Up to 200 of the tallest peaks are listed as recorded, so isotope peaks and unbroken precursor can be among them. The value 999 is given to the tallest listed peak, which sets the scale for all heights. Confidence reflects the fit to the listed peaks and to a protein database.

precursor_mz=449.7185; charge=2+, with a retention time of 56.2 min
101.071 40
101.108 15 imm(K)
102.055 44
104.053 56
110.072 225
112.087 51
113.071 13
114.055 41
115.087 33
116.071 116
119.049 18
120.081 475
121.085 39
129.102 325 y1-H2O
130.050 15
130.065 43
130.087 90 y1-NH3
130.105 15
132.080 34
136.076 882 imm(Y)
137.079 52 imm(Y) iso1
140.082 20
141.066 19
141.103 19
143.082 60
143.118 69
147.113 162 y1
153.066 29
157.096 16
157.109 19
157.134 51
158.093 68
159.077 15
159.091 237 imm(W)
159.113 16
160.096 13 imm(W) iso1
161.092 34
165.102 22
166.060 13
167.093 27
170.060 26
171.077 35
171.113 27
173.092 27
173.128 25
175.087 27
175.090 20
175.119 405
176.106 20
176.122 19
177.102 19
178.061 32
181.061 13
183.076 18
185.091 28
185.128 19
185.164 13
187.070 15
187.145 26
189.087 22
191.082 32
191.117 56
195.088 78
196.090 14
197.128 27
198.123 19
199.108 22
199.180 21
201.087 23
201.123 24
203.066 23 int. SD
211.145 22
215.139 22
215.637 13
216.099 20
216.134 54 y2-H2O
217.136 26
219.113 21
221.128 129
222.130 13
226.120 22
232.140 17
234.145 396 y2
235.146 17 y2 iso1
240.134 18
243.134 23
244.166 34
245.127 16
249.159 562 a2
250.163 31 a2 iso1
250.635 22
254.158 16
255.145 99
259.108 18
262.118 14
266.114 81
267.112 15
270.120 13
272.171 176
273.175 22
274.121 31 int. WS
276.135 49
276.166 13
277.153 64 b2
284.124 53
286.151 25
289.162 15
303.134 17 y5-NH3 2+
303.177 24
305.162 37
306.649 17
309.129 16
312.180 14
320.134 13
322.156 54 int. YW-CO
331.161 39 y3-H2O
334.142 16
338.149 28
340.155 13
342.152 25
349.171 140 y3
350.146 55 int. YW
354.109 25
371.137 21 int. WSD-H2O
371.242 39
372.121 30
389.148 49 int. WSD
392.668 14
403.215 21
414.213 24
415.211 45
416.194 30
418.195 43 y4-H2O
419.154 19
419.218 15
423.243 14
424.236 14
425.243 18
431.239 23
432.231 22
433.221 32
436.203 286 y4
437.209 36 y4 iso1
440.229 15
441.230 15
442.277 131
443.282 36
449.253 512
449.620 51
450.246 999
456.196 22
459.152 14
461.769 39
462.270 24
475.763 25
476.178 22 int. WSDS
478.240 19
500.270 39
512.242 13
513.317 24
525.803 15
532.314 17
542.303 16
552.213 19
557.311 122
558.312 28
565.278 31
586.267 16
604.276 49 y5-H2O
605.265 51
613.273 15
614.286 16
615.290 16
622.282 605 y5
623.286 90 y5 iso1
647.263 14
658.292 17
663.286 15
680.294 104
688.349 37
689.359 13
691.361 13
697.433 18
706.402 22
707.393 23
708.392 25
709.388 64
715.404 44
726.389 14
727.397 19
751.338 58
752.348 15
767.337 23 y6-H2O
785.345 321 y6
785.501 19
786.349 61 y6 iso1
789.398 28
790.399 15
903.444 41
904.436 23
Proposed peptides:
#1 IYWSDSK | very high
Elemental formula: C42H59N9O13 | Calculated mass: 897.4232 Da | Precursor mass error: -0.9 ppm | Share of listed intensity explained: 39% | Bonds covered: 6 of 6 | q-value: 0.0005 | Taxon: Mus musculus

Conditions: Sample from Mus musculus. Digestion was done with trypsin.